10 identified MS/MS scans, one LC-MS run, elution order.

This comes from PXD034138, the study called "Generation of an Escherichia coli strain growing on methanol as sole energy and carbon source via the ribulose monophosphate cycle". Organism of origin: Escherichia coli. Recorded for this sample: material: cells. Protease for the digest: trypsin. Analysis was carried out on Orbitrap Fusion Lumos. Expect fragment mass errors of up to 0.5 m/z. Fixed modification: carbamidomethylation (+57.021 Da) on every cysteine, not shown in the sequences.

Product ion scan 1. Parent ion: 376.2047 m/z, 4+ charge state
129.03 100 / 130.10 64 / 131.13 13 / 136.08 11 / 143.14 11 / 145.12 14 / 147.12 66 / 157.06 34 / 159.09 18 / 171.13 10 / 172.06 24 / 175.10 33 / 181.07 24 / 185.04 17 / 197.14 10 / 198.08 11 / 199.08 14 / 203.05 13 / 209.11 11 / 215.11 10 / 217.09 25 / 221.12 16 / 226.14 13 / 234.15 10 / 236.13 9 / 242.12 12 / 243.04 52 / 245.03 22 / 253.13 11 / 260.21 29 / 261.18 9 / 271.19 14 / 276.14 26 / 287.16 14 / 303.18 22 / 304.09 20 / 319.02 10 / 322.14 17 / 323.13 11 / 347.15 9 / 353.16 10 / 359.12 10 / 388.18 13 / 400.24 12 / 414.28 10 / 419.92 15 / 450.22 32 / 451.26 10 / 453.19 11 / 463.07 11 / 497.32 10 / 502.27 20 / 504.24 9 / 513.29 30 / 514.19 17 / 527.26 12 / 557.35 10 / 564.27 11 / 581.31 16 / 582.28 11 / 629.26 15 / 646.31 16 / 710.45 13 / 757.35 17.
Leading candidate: GSDELRDKVNGALK
Certainty: high
PTMs: none
Precursor mass error: +0.0 ppm
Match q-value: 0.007
Neutral mass: 1500.790 Da
Identified fragments:
  147.12 y1
  260.21 y2
  388.18 y4
  557.35 y10^2+
  145.12 b2
  129.03 y1-H2O
  242.12 b3-H2O or y2-H2O
  502.27 y5 or b5

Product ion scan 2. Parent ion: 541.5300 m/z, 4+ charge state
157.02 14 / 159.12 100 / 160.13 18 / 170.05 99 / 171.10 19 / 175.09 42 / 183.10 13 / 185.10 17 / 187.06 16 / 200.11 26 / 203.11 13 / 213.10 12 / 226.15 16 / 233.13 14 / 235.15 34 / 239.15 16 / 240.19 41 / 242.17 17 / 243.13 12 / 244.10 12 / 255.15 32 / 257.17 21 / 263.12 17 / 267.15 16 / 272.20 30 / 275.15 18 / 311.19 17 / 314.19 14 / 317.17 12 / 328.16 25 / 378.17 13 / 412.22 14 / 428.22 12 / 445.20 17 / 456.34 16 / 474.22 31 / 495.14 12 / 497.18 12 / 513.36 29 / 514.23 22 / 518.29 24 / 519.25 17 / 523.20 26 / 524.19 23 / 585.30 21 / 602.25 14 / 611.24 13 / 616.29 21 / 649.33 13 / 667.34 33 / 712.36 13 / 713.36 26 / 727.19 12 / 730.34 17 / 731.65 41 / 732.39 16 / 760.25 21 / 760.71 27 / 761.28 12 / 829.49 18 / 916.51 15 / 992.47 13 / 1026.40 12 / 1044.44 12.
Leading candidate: WLQEHFSDKYVQQAQKK
Certainty: very high
PTMs: none
Precursor mass error: +0.0 ppm
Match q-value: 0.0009
Neutral mass: 2162.091 Da
Identified fragments:
  275.15 y2
  474.22 y4
  602.25 y5
  730.34 y6
  829.49 y7
  992.47 y8
  428.22 b3
  257.17 y2-H2O
  585.30 y5-NH3
  712.36 y6-H2O
  713.36 y6-NH3
  272.20 a2
  159.12 immonium W

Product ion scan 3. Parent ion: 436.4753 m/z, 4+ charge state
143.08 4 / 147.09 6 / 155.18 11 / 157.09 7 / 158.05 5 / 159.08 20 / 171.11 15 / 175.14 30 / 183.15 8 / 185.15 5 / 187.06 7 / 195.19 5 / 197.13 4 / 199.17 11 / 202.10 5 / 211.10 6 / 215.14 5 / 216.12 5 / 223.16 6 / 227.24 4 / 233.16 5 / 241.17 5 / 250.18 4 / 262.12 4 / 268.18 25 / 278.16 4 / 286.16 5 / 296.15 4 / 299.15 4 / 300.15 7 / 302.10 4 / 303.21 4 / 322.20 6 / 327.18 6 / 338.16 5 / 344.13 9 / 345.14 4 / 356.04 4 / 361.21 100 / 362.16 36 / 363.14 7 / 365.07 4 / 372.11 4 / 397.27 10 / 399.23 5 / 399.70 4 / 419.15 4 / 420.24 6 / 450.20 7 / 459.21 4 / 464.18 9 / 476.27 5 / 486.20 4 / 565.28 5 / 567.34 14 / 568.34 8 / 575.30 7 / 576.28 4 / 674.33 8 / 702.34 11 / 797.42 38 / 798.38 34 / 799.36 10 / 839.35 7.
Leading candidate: VGELLFNMHHDFKR
Certainty: very high
PTMs: none
Precursor mass error: -0.1 ppm
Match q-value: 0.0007
Neutral mass: 1741.872 Da
Identified fragments:
  175.14 y1
  303.21 y2
  450.20 y3
  565.28 y4
  702.34 y5
  839.35 y6
  399.23 b4
  268.18 b3-H2O

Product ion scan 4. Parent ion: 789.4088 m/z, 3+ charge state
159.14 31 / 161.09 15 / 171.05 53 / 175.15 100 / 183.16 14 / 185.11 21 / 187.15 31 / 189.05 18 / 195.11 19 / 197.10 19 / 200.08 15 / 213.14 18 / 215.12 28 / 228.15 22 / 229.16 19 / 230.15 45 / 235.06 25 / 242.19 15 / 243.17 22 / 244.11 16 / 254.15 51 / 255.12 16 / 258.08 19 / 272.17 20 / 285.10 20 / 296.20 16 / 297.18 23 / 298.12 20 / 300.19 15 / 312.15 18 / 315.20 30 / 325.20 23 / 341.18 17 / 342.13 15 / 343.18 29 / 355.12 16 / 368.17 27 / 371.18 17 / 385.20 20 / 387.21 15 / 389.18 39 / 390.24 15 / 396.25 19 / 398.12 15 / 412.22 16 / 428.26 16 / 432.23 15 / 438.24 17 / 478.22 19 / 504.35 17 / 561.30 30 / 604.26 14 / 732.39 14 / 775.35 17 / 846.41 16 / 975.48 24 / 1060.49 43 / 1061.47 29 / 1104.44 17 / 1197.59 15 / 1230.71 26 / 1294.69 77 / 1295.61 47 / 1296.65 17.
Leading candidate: MGSTGIGNGIAIPHGKLEEDTLR
Certainty: high
PTMs: none
Precursor mass error: -0.6 ppm
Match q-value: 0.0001
Neutral mass: 2365.205 Da
Identified fragments:
  175.15 y1
  389.18 y3
  195.11 y3^2+
  504.35 y4
  438.24 y7^2+
  1060.49 y9
  1197.59 y10
  1294.69 y11
  189.05 b2
  604.26 b7
  775.35 b9
  371.18 y3-H2O
  171.05 b2-H2O
  258.08 b3-H2O
  161.09 a2
  390.24 y3 isotope
  1061.47 y9 isotope
  1295.61 y11 isotope

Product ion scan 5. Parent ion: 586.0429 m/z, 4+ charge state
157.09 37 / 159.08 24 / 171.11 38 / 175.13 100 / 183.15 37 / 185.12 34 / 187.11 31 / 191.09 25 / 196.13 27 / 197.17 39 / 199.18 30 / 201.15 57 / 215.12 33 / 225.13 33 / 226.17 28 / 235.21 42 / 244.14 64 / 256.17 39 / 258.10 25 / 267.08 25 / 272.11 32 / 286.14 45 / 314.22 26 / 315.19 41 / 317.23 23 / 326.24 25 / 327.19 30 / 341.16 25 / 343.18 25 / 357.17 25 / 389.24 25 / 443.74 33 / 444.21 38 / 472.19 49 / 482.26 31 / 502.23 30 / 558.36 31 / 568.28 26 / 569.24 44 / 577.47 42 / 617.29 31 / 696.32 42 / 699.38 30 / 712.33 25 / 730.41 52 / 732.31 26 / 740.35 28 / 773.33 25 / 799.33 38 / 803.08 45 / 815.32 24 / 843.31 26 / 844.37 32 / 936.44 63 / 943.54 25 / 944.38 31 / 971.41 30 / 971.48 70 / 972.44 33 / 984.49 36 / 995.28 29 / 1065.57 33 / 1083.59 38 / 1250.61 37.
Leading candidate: MSGVYVTSHEGKEGFTELTLR
Certainty: high
PTMs: none
Precursor mass error: +0.2 ppm
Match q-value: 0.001
Neutral mass: 2340.142 Da
Identified fragments:
  175.13 y1
  389.24 y3
  502.23 y4
  732.31 y6
  936.44 y8
  1065.57 y9
  1250.61 y11
  569.24 y15^3+
  984.49 y17^2+
  157.09 y1-H2O
  258.10 b3-H2O
  357.17 b4-H2O
  191.09 a2

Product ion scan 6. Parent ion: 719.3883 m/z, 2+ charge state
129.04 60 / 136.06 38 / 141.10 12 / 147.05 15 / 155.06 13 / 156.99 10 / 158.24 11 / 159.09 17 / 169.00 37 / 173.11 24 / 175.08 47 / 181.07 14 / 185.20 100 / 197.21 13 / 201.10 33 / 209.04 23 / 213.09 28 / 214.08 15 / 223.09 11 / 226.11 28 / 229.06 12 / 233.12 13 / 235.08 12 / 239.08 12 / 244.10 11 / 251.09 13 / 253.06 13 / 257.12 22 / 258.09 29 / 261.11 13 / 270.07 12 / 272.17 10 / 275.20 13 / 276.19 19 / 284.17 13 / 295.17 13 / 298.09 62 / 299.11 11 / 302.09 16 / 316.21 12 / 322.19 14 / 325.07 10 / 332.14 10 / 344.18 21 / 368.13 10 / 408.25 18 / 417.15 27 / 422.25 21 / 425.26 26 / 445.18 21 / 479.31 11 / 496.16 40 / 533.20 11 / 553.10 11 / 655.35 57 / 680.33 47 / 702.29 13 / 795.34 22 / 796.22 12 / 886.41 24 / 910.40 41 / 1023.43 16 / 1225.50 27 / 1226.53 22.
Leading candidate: IVSDLDDAIAHIR
Certainty: very high
PTMs: none
Precursor mass error: -0.2 ppm
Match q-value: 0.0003
Neutral mass: 1436.762 Da
Identified fragments:
  175.08 y1
  425.26 y3
  496.16 y4
  680.33 y6
  795.34 y7
  910.40 y8
  1023.43 y9
  1225.50 y11
  213.09 b2
  156.99 y1-H2O
  270.07 y2-H2O
  185.20 a2
  272.17 a3
  796.22 y7 isotope
  1226.53 y11 isotope

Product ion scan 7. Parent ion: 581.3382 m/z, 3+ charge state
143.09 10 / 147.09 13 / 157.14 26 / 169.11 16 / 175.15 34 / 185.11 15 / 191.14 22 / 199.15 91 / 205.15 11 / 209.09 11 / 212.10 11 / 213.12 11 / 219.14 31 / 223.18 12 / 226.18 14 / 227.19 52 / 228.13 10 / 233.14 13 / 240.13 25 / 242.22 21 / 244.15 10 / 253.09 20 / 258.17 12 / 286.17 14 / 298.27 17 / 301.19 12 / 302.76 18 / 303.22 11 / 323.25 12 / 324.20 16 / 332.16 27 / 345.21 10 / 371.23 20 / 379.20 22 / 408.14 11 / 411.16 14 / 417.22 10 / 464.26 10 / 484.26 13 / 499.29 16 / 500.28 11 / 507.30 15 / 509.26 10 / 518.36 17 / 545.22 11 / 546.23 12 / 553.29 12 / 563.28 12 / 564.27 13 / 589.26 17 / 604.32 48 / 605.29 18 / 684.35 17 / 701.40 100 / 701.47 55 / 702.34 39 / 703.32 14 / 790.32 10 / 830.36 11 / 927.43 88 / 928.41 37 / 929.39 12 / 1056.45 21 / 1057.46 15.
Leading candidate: LLAFLKEPEPPKGFR
Certainty: very high
PTMs: none
Precursor mass error: +0.1 ppm
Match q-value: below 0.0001
Neutral mass: 1740.993 Da
Identified fragments:
  175.15 y1
  379.20 y3
  507.30 y4
  604.32 y5
  302.76 y5^2+
  701.40 y6
  830.36 y7
  927.43 y8
  464.26 y8^2+
  1056.45 y9
  227.19 b2
  298.27 b3
  157.14 y1-H2O
  684.35 y6-NH3
  199.15 a2
  605.29 y5 isotope
  928.41 y8 isotope
  1057.46 y9 isotope

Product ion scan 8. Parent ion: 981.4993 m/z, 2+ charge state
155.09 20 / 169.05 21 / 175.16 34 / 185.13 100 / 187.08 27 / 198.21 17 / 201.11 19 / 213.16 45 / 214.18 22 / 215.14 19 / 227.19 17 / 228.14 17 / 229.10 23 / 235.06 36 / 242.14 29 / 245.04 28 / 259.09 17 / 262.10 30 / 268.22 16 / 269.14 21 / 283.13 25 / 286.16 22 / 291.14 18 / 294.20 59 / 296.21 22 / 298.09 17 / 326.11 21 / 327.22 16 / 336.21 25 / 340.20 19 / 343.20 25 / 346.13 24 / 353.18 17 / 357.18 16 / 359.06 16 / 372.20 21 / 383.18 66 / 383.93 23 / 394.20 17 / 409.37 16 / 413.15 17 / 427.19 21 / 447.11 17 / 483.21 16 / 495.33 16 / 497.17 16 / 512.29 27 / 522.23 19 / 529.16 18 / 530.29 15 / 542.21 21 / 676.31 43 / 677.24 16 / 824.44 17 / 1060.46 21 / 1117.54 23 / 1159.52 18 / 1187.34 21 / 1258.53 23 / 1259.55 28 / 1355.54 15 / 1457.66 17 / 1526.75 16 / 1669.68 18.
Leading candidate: VLTCGQWGERVPGLDFK
Certainty: very high
PTMs: only the fixed ones
Precursor mass error: +0.6 ppm
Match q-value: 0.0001
Neutral mass: 1960.984 Da
Identified fragments:
  294.20 y2
  409.37 y3
  522.23 y4
  676.31 y6
  1060.46 y9
  1117.54 y10
  213.16 b2
  1187.34 b10
  296.21 b3-H2O
  185.13 a2
  286.16 a3
  677.24 y6 isotope

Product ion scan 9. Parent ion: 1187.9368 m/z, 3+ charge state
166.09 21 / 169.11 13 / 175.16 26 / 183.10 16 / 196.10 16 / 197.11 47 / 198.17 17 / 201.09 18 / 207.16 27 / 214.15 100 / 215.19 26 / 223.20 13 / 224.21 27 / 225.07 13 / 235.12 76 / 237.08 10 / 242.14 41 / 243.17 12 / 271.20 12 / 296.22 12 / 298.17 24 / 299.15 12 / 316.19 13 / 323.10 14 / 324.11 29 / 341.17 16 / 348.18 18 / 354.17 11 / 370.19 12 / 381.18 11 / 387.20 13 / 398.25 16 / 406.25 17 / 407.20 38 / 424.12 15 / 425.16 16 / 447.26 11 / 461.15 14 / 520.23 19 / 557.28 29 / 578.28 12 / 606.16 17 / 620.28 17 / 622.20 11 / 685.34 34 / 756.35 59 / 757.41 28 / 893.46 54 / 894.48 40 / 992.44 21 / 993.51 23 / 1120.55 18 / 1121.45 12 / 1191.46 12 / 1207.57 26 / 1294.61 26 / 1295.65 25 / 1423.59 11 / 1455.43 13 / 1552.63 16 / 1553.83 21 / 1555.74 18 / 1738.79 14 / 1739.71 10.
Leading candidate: QIVTLTYPHIGNVGTNDADEESSQVHAQGLVIR
Certainty: high
PTMs: none
Precursor mass error: +0.7 ppm
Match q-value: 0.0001
Neutral mass: 3560.789 Da
Identified fragments:
  175.16 y1
  387.20 y3
  557.28 y5
  685.34 y6
  756.35 y7
  893.46 y8
  447.26 y8^2+
  992.44 y9
  1120.55 y10
  1207.57 y11
  1294.61 y12
  1423.59 y13
  1552.63 y14
  1738.79 y16
  242.14 b2
  341.17 b3
  370.19 y3-NH3
  323.10 b3-H2O
  324.11 b3-NH3
  424.12 b4-H2O
  425.16 b4-NH3
  214.15 a2
  757.41 y7 isotope
  894.48 y8 isotope
  1121.45 y10 isotope
  1295.65 y12 isotope
  1739.71 y16 isotope

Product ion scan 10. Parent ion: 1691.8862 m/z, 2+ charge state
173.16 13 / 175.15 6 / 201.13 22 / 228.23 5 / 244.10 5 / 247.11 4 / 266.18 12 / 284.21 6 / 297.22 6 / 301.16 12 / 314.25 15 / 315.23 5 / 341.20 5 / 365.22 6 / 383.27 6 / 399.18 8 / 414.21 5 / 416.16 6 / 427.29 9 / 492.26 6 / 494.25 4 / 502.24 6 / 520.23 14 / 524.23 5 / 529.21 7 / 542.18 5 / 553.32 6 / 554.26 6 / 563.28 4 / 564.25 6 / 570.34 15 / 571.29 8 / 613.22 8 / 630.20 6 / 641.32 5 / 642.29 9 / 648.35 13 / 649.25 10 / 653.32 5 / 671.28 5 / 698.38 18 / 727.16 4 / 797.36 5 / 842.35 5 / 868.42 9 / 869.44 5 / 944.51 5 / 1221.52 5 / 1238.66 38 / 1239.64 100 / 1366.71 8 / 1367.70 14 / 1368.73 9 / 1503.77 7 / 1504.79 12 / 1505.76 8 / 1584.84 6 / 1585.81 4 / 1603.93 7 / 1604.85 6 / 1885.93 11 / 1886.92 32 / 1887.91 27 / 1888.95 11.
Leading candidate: TVILNEGDFVVFYPGEVHKPLCAVGAPAQVR
Certainty: very high
PTMs: only the fixed ones
Precursor mass error: +1.0 ppm
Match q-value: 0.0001
Neutral mass: 3381.758 Da
Identified fragments:
  175.15 y1
  570.34 y5
  641.32 y6
  698.38 y7
  797.36 y8
  868.42 y9
  1238.66 y12
  1366.71 y13
  1503.77 y14
  1885.93 y18
  201.13 b2
  314.25 b3
  427.29 b4
  842.35 b8
  553.32 y5-NH3
  1584.84 y15-H2O
  524.23 b5-NH3
  653.32 b6-NH3
  173.16 a2
  642.29 a6
  869.44 y9 isotope